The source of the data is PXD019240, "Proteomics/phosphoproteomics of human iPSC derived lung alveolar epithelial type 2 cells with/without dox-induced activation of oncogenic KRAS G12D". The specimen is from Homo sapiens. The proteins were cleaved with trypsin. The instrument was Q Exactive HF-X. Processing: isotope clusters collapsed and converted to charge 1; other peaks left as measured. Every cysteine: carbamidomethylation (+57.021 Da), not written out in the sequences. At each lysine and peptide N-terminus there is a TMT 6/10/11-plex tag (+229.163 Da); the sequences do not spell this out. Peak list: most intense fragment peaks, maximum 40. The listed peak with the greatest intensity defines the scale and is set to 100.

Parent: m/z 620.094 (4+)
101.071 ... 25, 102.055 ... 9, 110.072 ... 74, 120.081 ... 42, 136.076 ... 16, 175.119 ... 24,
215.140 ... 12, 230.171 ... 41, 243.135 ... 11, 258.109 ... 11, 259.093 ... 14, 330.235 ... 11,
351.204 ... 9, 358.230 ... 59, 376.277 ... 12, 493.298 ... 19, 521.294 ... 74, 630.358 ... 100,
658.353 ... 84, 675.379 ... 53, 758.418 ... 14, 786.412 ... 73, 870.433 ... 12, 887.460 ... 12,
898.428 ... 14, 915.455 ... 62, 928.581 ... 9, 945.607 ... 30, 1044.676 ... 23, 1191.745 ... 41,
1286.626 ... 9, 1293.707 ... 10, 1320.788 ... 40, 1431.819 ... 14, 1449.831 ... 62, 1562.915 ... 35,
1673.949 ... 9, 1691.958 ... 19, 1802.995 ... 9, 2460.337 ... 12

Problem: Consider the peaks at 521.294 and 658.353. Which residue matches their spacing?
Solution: The step is 137.059; histidine (H) has residue mass 137.059 and matches it.

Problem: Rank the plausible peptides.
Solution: QYHQEIEEFVSNLVKR, probability 0.99

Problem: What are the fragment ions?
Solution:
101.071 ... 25 [Imm-Q], 102.055 ... 9 [Imm-E], 110.072 ... 74 [Imm-H], 120.081 ... 42 [Imm-F], 136.076 ... 16 [Imm-Y], 175.119 ... 24 [y1],
215.140 ... 12 [internal EI-CO], 230.171 ... 41 [cleaved tag], 243.135 ... 11 [internal EI], 258.109 ... 11 [internal QE], 259.093 ... 14 [internal EE], 330.235 ... 11 [a1],
351.204 ... 9 [none], 358.230 ... 59 [b1], 376.277 ... 12 [none], 493.298 ... 19 [a2], 521.294 ... 74 [b2], 630.358 ... 100 [a3],
658.353 ... 84 [b3], 675.379 ... 53 [none], 758.418 ... 14 [a4], 786.412 ... 73 [b4], 870.433 ... 12 [none], 887.460 ... 12 [a5],
898.428 ... 14 [b5-NH3], 915.455 ... 62 [b5], 928.581 ... 9 [y6-NH3], 945.607 ... 30 [y6], 1044.676 ... 23 [y7], 1191.745 ... 41 [y8],
1286.626 ... 9 [b8], 1293.707 ... 10 [none], 1320.788 ... 40 [y9], 1431.819 ... 14 [y10-H2O], 1449.831 ... 62 [y10], 1562.915 ... 35 [y11],
1673.949 ... 9 [y12-H2O], 1691.958 ... 19 [y12], 1802.995 ... 9 [y13-NH3], 2460.337 ... 12 [none]

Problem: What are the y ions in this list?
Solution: y1, y6, y7, y8, y9, y10, y11 and y12.

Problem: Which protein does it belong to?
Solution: Zinc finger CCHC domain-containing protein 8 (ZCCHC8, Q6NZY4), residues 107 to 122.

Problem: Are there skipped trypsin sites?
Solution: The peptide has 1, after K15.